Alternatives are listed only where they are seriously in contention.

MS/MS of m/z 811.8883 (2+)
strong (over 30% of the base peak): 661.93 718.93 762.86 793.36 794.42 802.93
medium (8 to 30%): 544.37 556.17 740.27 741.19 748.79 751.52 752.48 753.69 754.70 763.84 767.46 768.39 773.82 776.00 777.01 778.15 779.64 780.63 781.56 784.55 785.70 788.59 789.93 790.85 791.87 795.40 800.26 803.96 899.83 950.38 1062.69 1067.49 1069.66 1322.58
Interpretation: VSNPGTTC[+57.0215]STLAAESK
Match probability: 0.60
Annotation:
- y13^2, 661.93
- parent-H2O^2, 802.93
- y14^2, 718.93
- b8-NH3, 800.26
- y10, 1067.49
- b6, 556.17
- y13, 1322.58

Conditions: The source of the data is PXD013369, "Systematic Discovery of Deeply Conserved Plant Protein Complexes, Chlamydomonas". Material from Chlamydomonas reinhardtii was analysed. Experimental condition: run type: fraction series; material: whole cells; fraction: 50. Enzyme: trypsin. The experiment used CID for fragmentation. Expect fragment mass errors of up to 0.5 m/z.